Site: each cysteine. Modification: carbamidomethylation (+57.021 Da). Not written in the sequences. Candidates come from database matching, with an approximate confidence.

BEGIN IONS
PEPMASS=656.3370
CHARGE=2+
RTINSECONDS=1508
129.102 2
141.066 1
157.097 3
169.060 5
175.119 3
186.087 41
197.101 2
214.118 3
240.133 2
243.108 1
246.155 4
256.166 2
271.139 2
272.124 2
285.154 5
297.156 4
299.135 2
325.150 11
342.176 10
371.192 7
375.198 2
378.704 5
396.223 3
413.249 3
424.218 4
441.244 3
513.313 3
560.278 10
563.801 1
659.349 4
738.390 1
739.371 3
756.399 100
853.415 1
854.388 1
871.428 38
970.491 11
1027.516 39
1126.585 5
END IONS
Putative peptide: ANVGVDPVGQEAR
How sure: 0.99
Modified residues: none; Chemical formula: C54H90N18O20; Monoisotopic mass: 1310.6579 Da; Precursor error: +1.2 ppm; Explained intensity: 95%; Cleavages seen: 10 of 12; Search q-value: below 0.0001; Protein: Translation initiation factor eIF2B subunit alpha (SMACR_01798, A0A8S9A2V9); Residues: 323-335; Termini: one end was not made by the enzyme
Peak identities: 175.12 (y1); 246.16 (y2); 375.20 (y3); 560.28 (y5); 659.35 (y6); 756.40 (y7); 378.70 (y7++); 871.43 (y8); 970.49 (y9); 1027.52 (y10); 1126.59 (y11); 563.80 (y11++); 186.09 (b2); 285.15 (b3); 342.18 (b4); 441.24 (b5); 738.39 (y7-H2O); 739.37 (y7-NH3); 853.42 (y8-H2O); 854.39 (y8-NH3); 169.06 (b2-NH3); 325.15 (b4-NH3); 424.22 (b5-NH3); 413.25 (a5); 129.10 (internal VG-CO); 157.10 (internal VG); 214.12 (internal NV); 256.17 (internal VGV); 271.14 (internal NVG); 272.12 (internal GVD); 371.19 (internal VGVD)

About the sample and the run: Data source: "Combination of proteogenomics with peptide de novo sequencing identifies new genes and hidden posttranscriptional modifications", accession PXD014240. Organism of origin: Sordaria macrospora. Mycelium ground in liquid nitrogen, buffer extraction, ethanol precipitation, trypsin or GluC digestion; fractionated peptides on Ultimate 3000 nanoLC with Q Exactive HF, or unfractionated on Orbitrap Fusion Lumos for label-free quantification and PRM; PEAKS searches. Experimental condition: strain: R19027 (wild type); genotype: wild type; genome: PRJNA391581; material: mycelium; time: 7 days; medium: BMM liquid medium; method: trypsin digestion, pH 8. The proteins underwent trypsin digestion.